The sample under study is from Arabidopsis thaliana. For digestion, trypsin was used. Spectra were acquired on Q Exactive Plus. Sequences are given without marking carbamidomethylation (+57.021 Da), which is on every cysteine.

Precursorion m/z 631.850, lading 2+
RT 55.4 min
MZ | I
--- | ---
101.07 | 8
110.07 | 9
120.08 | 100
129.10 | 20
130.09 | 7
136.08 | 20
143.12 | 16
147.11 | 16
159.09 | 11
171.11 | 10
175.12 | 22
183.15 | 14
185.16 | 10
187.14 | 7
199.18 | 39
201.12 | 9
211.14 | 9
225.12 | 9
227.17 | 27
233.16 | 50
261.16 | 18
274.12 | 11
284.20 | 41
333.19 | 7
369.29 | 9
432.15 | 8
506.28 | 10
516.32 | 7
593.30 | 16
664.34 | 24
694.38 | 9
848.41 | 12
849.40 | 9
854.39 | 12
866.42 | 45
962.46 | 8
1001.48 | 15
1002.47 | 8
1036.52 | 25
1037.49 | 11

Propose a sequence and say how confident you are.
#1 LLGIW[Oxidation]ASPFSR - high, 90%

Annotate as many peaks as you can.
120.08 -> immonium F; 143.12 -> int LG-CO; 159.09 -> immonium W; 171.11 -> int LG; 175.12 -> y1; 199.18 -> a2; 227.17 -> b2; 274.12 -> int W[Oxidation]A; 284.20 -> b3; 506.28 -> y4; 593.30 -> y5; 664.34 -> y6; 848.41 -> y7-H2O; 849.40 -> y7-NH3; 866.42 -> y7; 962.46 -> y8-NH3; 1036.52 -> y9

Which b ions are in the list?
b2 and b3.

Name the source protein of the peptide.
Glutathione S-transferase U5 (GSTU5, P46421), residues 9 to 19; number of other genes with the same peptide: 3.

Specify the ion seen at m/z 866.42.
Ion y7 is the peak at m/z 866.42: the last 7 residues (WASPFSR), charge 1+.

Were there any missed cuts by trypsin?
None were missed.